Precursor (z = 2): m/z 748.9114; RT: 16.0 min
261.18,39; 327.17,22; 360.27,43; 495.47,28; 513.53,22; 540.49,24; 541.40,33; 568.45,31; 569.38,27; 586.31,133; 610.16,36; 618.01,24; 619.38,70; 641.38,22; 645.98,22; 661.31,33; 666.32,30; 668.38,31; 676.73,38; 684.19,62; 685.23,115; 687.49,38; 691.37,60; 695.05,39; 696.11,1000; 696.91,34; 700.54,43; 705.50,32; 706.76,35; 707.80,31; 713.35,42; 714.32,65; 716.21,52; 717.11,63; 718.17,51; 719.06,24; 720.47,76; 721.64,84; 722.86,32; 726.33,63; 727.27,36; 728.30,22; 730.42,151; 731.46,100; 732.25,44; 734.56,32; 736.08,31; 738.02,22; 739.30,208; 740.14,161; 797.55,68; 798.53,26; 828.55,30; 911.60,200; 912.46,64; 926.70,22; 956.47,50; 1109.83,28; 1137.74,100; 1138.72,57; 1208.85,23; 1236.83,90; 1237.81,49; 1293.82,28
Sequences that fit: no reliable match

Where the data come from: Biological source: Bacillus subtilis subsp. subtilis str. 168. Experimental condition: strain: 168 trp+; material: cells (intracellular proteins); extract: Lys-C digest; method: LTQ Orbitrap Elite, CID. The fragmentation method was CID. MS2 resolution: low (0.5 m/z tolerance).